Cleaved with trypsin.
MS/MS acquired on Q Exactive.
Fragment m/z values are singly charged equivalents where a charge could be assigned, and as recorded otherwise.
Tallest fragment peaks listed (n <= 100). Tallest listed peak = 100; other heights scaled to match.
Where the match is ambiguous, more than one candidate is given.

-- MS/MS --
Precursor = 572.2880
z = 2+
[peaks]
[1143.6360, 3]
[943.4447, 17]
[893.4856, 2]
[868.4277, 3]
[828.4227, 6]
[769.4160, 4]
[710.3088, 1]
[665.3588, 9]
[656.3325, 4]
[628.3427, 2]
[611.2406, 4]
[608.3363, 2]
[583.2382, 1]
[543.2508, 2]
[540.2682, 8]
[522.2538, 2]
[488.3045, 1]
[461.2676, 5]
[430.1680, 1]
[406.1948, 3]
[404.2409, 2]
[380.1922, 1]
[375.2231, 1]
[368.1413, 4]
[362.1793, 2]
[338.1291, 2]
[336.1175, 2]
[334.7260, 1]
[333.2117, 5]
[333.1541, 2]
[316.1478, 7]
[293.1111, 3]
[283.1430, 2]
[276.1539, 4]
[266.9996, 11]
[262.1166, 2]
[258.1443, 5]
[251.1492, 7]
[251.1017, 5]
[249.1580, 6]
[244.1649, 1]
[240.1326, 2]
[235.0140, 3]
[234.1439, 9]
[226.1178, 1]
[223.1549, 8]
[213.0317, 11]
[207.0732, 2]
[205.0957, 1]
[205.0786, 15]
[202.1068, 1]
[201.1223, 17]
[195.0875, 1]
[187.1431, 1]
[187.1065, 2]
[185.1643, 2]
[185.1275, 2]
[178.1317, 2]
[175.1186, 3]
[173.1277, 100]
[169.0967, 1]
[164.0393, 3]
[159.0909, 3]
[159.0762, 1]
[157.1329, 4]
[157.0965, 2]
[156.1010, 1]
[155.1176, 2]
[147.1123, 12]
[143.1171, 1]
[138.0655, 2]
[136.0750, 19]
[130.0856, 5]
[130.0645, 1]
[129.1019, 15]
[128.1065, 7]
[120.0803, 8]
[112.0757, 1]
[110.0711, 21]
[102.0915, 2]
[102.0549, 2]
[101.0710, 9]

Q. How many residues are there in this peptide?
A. Residues: 11.

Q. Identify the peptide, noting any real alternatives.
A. TVDYGFGAVSK
Posterior probability: 99%

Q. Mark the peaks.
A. 120.0803 Imm-F, 129.1019 y1-H2O, 130.0856 y1-NH3, 136.0750 Imm-Y, 147.1123 y1, 169.0967 int. VS-H2O, 173.1277 a2, 187.1065 int. VS, 201.1223 b2, 205.0957 int. GF, 234.1439 y2, 240.1326 int. AVS-H2O, 258.1443 int. AVS, 262.1166 int. GFG, 316.1478 b3, 333.1541 int. GFGA, 333.2117 y3, 336.1175 int. DYG, 461.2676 y5, 608.3363 y6, 665.3588 y7, 828.4227 y8, 943.4447 y9

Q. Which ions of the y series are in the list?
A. y1, y2, y3, y5, y6, y7, y8 and y9.

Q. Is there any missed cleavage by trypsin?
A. No missed sites.

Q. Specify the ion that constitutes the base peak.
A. The peak at m/z 173.1277 is assigned to a2, which represents the first 2 residues (TV), charge 1+, minus CO.

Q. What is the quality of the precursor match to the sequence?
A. Calculation gives m/z 572.2877, hence an error of +0.6 ppm.